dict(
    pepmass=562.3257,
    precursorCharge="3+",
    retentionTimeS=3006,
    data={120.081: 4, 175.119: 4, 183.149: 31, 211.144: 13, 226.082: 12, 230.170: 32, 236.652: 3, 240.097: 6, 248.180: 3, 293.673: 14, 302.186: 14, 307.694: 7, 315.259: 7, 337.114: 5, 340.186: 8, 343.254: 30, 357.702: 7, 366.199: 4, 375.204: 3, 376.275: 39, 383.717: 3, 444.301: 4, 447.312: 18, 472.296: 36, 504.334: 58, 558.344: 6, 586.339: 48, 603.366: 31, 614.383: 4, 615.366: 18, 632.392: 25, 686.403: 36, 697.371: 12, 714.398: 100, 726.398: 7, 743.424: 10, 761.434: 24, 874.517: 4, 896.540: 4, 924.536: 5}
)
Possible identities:
#1 (+229.16)-LENQPLEQGAK(+229.16) (prob. 99%)
Modified residues: a TMT 6/10/11-plex tag on the N-terminus and a TMT 6/10/11-plex tag on K11; Chemical formula: C68[13C]8H127N17[15N]2O23; Explained intensity: 82%; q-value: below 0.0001; Precursor neutral mass: 1683.955 Da; Order not shown by the fragments: none
Assigned peaks:
b4	714.398
y3	504.334
b3	586.339
y1	376.275
a4	686.403
b2	472.296
tag ion	230.170
int PL-CO	183.149
b1	343.254
y4	632.392
y5	761.434
y2	447.312
y4-NH3	615.366
int PL	211.144
b4-NH3	697.371
y5-H2O	743.424
int PLE	340.186
a1	315.259
a3	558.344
b6	924.536
a2	444.301
a6	896.540
y4-H2O	614.383
y6	874.517

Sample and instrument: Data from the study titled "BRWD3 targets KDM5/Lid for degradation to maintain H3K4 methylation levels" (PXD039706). The sample derives from Drosophila melanogaster. The study asks how the Cul4-DDB1 substrate receptor BRWD3 controls H3K4 methylation in Drosophila. Anti-HA immunoprecipitates from embryos expressing BRWD3-HA and from Oregon-R control embryos (three biological replicates each) were TMT-labelled, pooled and analysed together to find BRWD3 interactors. The sample: material: embryos; time: 18-24 h after egg laying; extract: anti-HA immunoprecipitation; mixed conditions: BRWD3-HA IP and Oregon-R control IP, 3 replicates each. Proteins were subjected to digestion with trypsin. Instrument = Orbitrap Fusion; fragmentation = HCD.